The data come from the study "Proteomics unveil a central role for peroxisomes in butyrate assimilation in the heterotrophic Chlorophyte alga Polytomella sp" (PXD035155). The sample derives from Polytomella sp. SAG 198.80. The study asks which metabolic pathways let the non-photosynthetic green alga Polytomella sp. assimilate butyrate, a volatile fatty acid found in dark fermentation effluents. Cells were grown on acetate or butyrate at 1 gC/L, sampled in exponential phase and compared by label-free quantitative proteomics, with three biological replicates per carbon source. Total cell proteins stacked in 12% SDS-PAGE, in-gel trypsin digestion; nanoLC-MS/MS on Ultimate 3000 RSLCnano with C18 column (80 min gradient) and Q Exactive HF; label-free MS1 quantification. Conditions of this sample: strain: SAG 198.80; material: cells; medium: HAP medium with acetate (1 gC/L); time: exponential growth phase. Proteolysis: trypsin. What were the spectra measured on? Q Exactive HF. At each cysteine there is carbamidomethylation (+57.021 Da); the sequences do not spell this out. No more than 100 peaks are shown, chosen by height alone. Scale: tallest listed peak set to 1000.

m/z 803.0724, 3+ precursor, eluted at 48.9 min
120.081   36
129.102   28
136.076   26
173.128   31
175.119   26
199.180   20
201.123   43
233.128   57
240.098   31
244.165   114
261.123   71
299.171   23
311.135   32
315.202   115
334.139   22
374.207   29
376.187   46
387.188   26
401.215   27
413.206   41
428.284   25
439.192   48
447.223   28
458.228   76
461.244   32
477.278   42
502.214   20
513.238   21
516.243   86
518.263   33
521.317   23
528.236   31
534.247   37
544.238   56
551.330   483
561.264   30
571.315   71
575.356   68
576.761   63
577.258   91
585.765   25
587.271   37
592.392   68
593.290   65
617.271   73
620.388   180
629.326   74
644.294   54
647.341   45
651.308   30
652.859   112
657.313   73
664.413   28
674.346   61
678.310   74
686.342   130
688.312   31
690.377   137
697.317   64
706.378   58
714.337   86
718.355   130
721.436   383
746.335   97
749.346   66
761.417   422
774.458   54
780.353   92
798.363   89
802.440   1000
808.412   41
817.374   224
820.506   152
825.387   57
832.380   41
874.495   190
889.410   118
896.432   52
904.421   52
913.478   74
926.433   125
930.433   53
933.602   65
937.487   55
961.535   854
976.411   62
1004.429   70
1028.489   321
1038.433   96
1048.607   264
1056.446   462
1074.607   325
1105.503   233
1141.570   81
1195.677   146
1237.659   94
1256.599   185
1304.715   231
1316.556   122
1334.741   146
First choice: QQAEKETEEPYLSIADFIAPK
Match probability: 99%
Close rivals: -
Modified residues: none | Theoretical neutral mass: 2406.1955 Da | Precursor error: -0.0 ppm | Explained intensity: 36% | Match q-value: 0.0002 | Order taken from the database: Q1-E6, T7-E9, P20-K21
Fragment ions:
244.165: y2
315.202: y3
428.284: y4
575.356: y5
690.377: y6
761.417: y7
874.495: y8
961.535: y9
1074.607: y10
1237.659: y11
1334.741: y12
714.337: b6
585.765: b10++
129.102: y1-H2O
240.098: b2-NH3
311.135: b3-NH3
439.192: b4-H2O
697.317: b6-NH3
798.363: b7-NH3
926.433: b8-H2O
1056.446: b9-NH3
528.236: b9-H2O++
576.761: b10-H2O++
577.258: b10-NH3++
1316.556: b11-NH3
334.139: int. ADF
374.207: int. PYL
376.187: int. DFI
387.188: int. EKE
447.223: int. IADF
120.081: immonium F
136.076: immonium Y
Likely interfering peptide: SIFDIDNIDIGPER, 2+, precursor 802.40. Ions: y1 175.119, b2 201.123, y3 401.215, y5 571.315, y6 686.342, y11 1256.599